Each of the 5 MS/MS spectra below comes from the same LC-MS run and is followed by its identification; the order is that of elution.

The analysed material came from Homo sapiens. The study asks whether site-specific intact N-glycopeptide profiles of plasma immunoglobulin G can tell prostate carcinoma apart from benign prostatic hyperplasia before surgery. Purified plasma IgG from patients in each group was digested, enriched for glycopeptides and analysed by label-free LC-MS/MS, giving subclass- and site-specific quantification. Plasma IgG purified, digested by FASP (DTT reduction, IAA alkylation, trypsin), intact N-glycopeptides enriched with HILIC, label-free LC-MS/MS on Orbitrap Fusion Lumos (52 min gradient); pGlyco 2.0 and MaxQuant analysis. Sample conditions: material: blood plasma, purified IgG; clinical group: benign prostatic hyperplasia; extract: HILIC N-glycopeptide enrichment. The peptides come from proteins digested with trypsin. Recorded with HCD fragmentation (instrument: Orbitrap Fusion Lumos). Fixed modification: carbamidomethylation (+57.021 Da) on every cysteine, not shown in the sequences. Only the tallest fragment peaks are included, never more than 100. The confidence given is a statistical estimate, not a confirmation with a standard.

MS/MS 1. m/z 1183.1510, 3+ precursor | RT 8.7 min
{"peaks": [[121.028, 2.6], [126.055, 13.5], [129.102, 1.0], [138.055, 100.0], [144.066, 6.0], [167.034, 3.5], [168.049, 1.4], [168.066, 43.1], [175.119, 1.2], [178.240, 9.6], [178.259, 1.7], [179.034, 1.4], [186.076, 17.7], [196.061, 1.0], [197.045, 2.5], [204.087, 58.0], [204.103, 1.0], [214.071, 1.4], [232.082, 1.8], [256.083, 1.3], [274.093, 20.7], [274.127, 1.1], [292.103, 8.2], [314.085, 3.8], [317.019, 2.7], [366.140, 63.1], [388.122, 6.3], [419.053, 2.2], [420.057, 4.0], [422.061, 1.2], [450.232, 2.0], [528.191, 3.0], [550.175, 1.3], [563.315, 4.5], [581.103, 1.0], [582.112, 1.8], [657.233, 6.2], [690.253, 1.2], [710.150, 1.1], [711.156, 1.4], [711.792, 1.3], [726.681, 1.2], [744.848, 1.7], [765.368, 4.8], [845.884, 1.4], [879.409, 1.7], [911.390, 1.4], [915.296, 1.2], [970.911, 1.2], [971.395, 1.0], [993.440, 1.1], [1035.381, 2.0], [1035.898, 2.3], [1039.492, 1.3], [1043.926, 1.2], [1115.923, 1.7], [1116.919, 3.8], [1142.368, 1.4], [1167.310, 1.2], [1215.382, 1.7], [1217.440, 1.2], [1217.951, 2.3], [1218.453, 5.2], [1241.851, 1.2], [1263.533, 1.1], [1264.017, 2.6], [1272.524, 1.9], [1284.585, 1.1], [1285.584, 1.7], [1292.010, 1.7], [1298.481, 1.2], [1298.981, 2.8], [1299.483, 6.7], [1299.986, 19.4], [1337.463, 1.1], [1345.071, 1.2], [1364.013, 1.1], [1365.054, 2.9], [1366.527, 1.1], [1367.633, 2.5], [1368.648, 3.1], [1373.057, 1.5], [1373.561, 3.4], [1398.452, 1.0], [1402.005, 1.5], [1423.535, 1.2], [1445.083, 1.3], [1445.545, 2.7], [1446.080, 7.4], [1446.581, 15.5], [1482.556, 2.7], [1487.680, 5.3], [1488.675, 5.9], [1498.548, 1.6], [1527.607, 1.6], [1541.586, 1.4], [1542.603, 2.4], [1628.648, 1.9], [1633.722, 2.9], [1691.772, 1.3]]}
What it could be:
#1 YKNNSDISSTR carrying about 2263 Da of N-glycan of unsettled composition: fairly high
What each peak is: 175.12 y1, 450.23 y4, 563.32 y5, 765.37 y7, 879.41 y8, 993.44 y9, 138.06 HexNAc fragment oxonium, 144.07 HexNAc fragment oxonium, 168.07 HexNAc-2H2O oxonium, 186.08 HexNAc-H2O oxonium, 204.09 HexNAc oxonium, 274.09 NeuAc-H2O oxonium, 292.10 NeuAc oxonium, 366.14 HexHexNAc oxonium, 528.19 Hex2HexNAc oxonium, 657.23 HexHexNAcNeuAc oxonium, 845.88 Y2(2+), 1487.68 Y1, 1488.68 Y1+i

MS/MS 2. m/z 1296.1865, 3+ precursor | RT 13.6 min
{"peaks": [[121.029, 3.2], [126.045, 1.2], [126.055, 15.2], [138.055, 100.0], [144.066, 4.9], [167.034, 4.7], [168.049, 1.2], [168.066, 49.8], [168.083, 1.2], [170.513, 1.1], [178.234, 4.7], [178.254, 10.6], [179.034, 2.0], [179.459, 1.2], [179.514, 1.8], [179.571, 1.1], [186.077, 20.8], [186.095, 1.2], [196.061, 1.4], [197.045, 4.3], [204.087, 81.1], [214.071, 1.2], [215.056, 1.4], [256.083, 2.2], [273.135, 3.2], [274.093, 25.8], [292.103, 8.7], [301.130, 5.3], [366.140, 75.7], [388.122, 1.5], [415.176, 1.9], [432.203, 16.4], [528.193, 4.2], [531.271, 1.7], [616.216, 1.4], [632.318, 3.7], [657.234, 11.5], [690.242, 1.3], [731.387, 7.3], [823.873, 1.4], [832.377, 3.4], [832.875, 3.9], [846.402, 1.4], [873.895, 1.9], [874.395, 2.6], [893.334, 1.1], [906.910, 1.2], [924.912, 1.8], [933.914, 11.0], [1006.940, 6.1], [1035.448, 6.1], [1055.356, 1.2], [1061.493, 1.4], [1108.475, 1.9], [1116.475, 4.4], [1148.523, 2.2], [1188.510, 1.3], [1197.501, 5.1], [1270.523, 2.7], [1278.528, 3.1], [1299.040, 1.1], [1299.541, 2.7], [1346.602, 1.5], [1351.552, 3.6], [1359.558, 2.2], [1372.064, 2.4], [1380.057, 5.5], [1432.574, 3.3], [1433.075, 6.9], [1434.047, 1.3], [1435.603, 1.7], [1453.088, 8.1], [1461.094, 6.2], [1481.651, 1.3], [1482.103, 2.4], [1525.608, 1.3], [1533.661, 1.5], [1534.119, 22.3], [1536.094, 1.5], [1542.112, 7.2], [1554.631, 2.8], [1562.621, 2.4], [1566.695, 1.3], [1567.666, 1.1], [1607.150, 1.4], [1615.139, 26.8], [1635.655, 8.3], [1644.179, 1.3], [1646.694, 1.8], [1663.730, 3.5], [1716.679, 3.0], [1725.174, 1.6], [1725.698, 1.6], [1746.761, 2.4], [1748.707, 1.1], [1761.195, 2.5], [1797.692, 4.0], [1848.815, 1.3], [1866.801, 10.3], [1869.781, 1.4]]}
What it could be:
#1 HYTN[Glycan:HexNAc4Hex6Fuc1NeuAc1]SSQDVTVPCR via the M+1 peak: fairly high
PTMs: an N-glycan of composition HexNAc4Hex6Fuc1NeuAc1 on N4
Bonds covered: 8 of 13
Order not shown by the fragments: H1-Y2, T3-N4, S6-Q7, P12-R14
What each peak is: 432.20 y3, 531.27 y4, 632.32 y5, 731.39 y6, 846.40 y7, 1061.49 y9, 1148.52 y10, 301.13 b2, 415.18 y3-NH3, 1346.60 y12-NH3, 1116.48 b10-NH3, 273.14 a2, 138.06 HexNAc fragment oxonium, 144.07 HexNAc fragment oxonium, 168.07 HexNAc-2H2O oxonium, 186.08 HexNAc-H2O oxonium, 204.09 HexNAc oxonium, 274.09 NeuAc-H2O oxonium, 292.10 NeuAc oxonium, 366.14 HexHexNAc oxonium, 528.19 Hex2HexNAc oxonium, 657.23 HexHexNAcNeuAc oxonium, 832.38 Y0(2+), 933.91 Y1(2+), 1006.94 Y1+Fuc(2+), 1035.45 Y2(2+), 1108.48 Y2+Fuc(2+), 1197.50 Y4(2+), 1278.53 Y5(2+), 1663.73 Y0, 1866.80 Y1, 832.88 Y0(2+)+i

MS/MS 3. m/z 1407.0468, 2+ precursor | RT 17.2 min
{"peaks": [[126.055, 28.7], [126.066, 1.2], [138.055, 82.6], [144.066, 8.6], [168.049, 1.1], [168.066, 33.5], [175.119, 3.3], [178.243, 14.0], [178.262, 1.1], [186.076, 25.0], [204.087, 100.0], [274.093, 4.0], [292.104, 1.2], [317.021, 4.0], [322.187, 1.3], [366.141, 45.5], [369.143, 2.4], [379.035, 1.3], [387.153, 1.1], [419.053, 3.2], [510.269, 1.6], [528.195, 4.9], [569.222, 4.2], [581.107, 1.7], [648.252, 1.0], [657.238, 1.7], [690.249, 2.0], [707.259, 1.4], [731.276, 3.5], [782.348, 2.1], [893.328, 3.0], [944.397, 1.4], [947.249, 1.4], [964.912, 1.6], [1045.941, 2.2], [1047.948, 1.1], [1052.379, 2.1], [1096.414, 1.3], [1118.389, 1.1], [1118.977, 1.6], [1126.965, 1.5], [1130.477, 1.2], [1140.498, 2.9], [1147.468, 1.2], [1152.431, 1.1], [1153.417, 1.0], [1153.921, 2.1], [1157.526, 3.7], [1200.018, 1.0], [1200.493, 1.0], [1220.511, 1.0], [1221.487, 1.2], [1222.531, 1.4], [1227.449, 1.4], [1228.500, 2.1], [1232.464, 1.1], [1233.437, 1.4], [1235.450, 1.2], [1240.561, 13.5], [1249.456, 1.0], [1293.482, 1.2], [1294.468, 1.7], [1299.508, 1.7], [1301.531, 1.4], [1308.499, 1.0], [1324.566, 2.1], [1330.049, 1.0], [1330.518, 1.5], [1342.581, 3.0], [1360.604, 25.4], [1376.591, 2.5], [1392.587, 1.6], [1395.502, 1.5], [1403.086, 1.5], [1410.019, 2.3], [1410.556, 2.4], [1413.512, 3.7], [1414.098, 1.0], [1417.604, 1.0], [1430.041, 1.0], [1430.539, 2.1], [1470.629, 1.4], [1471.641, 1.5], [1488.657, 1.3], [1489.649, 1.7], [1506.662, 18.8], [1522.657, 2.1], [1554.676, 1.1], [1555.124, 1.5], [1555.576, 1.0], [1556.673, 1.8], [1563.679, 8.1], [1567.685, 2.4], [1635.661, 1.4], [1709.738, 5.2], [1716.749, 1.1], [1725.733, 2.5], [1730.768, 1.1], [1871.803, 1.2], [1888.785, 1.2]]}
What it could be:
#1 NSEENSTFR carrying about 1728 Da of N-glycan of unsettled composition, taking the precursor as the M+2 isotope peak: fairly high
What each peak is: 175.12 y1, 322.19 y2, 510.27 y4, 138.06 HexNAc fragment oxonium, 144.07 HexNAc fragment oxonium, 168.07 HexNAc-2H2O oxonium, 186.08 HexNAc-H2O oxonium, 204.09 HexNAc oxonium, 366.14 HexHexNAc oxonium, 528.20 Hex2HexNAc oxonium, 1489.65 Y2, 1635.66 Y2+Fuc

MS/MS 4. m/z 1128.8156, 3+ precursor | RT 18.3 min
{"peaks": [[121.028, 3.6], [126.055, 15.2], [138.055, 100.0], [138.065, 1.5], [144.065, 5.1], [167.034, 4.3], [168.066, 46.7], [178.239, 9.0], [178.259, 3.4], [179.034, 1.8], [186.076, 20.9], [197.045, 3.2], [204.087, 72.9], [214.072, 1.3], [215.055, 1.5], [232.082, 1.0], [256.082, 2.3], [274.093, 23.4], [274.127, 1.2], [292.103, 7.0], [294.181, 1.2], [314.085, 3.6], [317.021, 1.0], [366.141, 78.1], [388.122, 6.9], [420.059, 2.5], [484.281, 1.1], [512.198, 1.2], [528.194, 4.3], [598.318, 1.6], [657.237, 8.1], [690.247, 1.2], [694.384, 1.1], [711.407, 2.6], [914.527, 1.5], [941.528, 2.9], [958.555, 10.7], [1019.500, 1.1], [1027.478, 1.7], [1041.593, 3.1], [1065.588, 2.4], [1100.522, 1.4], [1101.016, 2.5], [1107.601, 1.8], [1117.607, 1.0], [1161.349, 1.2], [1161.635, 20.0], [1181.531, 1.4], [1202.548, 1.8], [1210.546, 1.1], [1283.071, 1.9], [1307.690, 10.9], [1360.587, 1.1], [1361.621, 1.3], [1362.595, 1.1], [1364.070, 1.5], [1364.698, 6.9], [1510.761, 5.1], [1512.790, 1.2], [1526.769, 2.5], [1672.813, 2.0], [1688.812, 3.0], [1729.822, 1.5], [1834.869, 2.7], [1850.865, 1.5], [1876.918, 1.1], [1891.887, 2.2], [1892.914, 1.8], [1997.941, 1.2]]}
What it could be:
#1 TPLTAN[Glycan:HexNAc5Hex6Fuc1NeuAc1]ITK via the M+1 peak: fairly high
PTMs: an N-glycan of composition HexNAc5Hex6Fuc1NeuAc1 on N6
Bonds covered: 3 of 8
Order not shown by the fragments: T1-A5, T8-K9
What each peak is: 484.28 b5, 598.32 b6, 711.41 b7, 294.18 b3-H2O, 694.38 b7-NH3, 138.06 HexNAc fragment oxonium, 144.07 HexNAc fragment oxonium, 168.07 HexNAc-2H2O oxonium, 186.08 HexNAc-H2O oxonium, 204.09 HexNAc oxonium, 274.09 NeuAc-H2O oxonium, 292.10 NeuAc oxonium, 366.14 HexHexNAc oxonium, 512.20 HexHexNAcFuc oxonium, 528.19 Hex2HexNAc oxonium, 657.24 HexHexNAcNeuAc oxonium, 958.56 Y0, 1161.64 Y1, 1307.69 Y1+Fuc, 1364.70 Y2, 1510.76 Y2+Fuc, 1526.77 Y3, 1688.81 Y4, 1850.87 Y5

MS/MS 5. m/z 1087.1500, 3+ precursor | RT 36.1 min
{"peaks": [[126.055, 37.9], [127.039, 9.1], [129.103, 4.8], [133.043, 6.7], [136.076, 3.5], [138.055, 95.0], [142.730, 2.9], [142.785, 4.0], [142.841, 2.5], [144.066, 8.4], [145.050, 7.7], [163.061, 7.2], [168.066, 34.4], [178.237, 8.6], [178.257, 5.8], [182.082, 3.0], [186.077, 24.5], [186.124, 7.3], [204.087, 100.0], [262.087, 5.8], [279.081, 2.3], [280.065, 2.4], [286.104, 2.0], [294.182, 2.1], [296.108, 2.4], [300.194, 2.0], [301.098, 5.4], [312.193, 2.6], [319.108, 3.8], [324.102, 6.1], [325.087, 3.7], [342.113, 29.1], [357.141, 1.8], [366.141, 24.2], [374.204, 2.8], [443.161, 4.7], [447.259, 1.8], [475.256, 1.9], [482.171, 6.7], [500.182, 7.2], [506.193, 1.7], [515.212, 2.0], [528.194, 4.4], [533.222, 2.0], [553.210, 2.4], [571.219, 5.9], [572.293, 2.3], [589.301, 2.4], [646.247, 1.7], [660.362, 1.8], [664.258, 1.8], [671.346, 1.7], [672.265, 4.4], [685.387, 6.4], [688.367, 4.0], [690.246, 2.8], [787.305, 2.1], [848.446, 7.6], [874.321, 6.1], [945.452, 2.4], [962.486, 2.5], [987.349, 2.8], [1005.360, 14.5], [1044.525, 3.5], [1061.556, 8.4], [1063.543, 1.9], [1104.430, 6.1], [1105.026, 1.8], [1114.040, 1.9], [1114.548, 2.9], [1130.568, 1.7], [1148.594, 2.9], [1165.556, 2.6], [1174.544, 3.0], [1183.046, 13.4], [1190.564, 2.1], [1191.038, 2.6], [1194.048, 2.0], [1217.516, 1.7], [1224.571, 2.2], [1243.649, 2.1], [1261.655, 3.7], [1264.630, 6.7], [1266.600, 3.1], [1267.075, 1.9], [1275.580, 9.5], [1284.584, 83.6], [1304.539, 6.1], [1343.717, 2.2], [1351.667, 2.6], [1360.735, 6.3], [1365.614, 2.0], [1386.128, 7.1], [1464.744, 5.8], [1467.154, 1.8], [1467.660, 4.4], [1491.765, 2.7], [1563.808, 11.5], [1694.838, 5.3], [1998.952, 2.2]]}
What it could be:
#1 STGKPTLYN[Glycan:HexNAc2Hex3]VSLVMSDTAGTCY via the M+2 peak: fairly high
PTMs: an N-glycan of composition HexNAc2Hex3 on N9
Bonds covered: 17 of 21
Order not shown by the fragments: S1-K4, P5-T6
What each peak is: 182.08 y1, 342.11 y2, 443.16 y3, 500.18 y4, 571.22 y5, 672.27 y6, 787.31 y7, 874.32 y8, 1005.36 y9, 1104.43 y10, 1217.52 y11, 1304.54 y12, 374.20 b4, 572.29 b6, 685.39 b7, 848.45 b8, 962.49 b9, 1061.56 b10, 1148.59 b11, 1261.66 b12, 1360.74 b13, 1491.77 b14, 324.10 y2-H2O, 482.17 y4-H2O, 553.21 y5-H2O, 987.35 y9-H2O, 945.45 b9-NH3, 1044.53 b10-NH3, 1130.57 b11-H2O, 1243.65 b12-H2O, 1343.72 b13-NH3, 138.06 HexNAc fragment oxonium, 144.07 HexNAc fragment oxonium, 168.07 HexNAc-2H2O oxonium, 186.08 HexNAc-H2O oxonium, 204.09 HexNAc oxonium, 366.14 HexHexNAc oxonium, 528.19 Hex2HexNAc oxonium, 1183.05 Y0(2+), 1284.58 Y1(2+), 1386.13 Y2(2+), 1467.15 Y3(2+), 186.12 int GK, 262.09 int TC, 294.18 int PTL-H2O, 300.19 int VSL, 301.10 int GTC-H2O, 312.19 int PTL, 319.11 int GTC, 475.26 int PTLY, 589.30 int PTLYN, 688.37 int PTLYNV, 133.04 imm(C(cam)), 136.08 imm(Y), 1467.66 Y3(2+)+i